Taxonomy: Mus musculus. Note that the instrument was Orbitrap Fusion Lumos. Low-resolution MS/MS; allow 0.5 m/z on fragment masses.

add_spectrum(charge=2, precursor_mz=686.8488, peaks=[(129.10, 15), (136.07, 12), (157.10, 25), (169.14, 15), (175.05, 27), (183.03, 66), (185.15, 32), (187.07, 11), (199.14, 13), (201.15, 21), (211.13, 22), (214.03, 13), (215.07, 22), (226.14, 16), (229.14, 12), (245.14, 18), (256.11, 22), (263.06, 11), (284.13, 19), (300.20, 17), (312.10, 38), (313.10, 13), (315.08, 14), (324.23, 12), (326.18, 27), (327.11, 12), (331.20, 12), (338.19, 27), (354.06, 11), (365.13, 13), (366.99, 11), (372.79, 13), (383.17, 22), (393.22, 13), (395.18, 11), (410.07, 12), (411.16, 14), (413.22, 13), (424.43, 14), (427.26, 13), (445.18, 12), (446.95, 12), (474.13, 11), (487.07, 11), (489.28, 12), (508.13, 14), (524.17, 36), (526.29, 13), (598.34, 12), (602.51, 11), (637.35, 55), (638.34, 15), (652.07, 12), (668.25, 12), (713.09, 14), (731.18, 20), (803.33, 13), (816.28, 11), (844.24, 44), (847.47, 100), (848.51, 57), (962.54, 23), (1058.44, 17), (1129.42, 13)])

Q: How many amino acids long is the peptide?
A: 11 residues in total.

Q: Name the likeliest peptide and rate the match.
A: (pyro)-QAEVDPILWYR
Estimated probability: 99%

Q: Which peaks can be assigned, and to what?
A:
175.05	y1
338.19	y2
524.17	y3
637.35	y4
847.47	y6
424.43	y6²⁺
962.54	y7
183.03	b2
312.10	b3
411.16	b4
526.29	b5
157.10	y1-H2O
393.22	b4-H2O
508.13	b5-H2O
284.13	a3
383.17	a4
136.07	imm. Y
638.34	y4 M+1
848.51	y6 M+1

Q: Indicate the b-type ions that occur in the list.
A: b2, b3, b4 and b5.